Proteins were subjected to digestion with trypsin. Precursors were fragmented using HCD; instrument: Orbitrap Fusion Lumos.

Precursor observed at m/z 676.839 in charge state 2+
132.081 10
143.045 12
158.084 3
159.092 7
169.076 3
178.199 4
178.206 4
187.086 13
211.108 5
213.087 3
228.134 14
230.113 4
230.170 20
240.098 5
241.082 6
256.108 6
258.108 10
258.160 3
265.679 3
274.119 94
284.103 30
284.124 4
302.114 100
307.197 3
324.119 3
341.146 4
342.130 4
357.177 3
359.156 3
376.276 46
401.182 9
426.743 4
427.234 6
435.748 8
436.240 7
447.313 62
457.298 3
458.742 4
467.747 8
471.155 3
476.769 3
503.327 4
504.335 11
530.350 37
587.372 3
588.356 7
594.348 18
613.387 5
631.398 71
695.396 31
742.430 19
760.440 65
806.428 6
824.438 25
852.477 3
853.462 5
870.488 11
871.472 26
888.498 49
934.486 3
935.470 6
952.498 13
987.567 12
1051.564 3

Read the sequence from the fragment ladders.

With m/z 676.839 and charge 2+, the precursor has a neutral mass of 1351.663 Da.

Beginning at water plus a proton (19.018), read the y ions from the C-terminus:
y1 376.276: +357.258 = K(+229.16)
y2 447.313: +71.037 = A
y3 594.348: +147.035 = M(+15.99)
y4 695.396: +101.048 = T
y5 824.438: +129.042 = E
y6 952.498: +128.060 = Q
y7 1051.564: +99.066 = V
Remaining mass between the last y ion and MH+: 301.11 = a gap that could be D + W

b series, read from the N-terminus, starting from a proton (1.007):
b2 302.114: +301.107 = a gap that could be D + W
b3 401.182: +99.068 = V

Result: <301.107>VQETM(ox)AK(tmt), incomplete where a mass is shown.

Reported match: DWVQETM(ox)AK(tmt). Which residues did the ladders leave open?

DW accounts for the 301.107 gap (calc. 301.106).
The whole peptide comes to 1351.664 Da, against 1351.663 measured.

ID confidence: high
What each peak is: 159.092 -> imm W, 228.134 -> internal VQ, 230.113 -> internal QE-CO, 230.170 -> intact tag, 240.098 -> internal QE-H2O, 258.108 -> internal QE, 274.119 -> a2, 284.103 -> b2-H2O, 302.114 -> b2, 341.146 -> internal QET-H2O, 357.177 -> internal VQE, 359.156 -> internal QET, 376.276 -> y1, 401.182 -> b3, 447.313 -> y2, 467.747 -> y6-H2O^2, 530.350 -> y3-CH4SO, 594.348 -> y3, 631.398 -> y4-CH4SO, 695.396 -> y4, 760.440 -> y5-CH4SO, 806.428 -> y5-H2O, 824.438 -> y5, 888.498 -> y6-CH4SO, 934.486 -> y6-H2O, 935.470 -> y6-NH3, 952.498 -> y6, 987.567 -> y7-CH4SO, 1051.564 -> y7